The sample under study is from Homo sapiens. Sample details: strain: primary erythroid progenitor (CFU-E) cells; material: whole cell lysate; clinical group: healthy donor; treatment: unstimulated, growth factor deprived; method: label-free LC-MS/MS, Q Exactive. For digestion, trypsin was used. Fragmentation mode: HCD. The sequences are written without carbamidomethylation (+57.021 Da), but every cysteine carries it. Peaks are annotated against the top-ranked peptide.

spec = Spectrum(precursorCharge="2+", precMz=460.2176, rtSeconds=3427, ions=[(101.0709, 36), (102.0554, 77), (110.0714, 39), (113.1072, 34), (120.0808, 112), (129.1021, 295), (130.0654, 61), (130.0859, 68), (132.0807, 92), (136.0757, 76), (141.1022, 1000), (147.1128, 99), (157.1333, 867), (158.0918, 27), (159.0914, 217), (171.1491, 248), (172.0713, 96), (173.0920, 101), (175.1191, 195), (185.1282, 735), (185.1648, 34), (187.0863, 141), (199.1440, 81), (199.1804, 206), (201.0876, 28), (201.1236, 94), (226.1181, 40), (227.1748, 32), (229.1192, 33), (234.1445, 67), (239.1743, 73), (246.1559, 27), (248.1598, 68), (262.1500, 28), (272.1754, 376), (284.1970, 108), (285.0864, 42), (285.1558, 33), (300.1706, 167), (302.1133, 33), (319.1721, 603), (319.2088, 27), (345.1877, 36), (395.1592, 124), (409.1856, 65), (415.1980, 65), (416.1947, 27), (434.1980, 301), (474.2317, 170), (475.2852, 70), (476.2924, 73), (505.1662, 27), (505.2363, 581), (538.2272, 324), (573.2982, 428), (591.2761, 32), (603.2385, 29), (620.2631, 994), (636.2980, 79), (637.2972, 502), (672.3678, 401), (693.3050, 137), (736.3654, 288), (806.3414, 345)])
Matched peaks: 175.12 [y1 +R], 262.15 [y2 +S], 319.17 [y3 +G], 434.20 [y4 +N(deam)], 505.24 [y5 +A], 620.26 [y6 +D], 806.34 [y7 +W], 300.17 [b2 +IW], 415.20 [b3 +D], 158.09 [y1-NH3], 603.24 [y6-NH3], 395.16 [y7-NH3²⁺], 272.18 [a2], 159.09 [imm. W]
Candidates, best first:
#1 IWDAN(deam)GSR (99%)
Error: +1.2 ppm | Share of listed intensity explained: 34% | Bonds covered: 7 of 7 | From protein: Thymidylate synthase (TYMS, P04818) | Protein positions: 108-115 | Organism: Homo sapiens | Neutral mass: 918.421 Da | Residues whose order the peaks leave open: none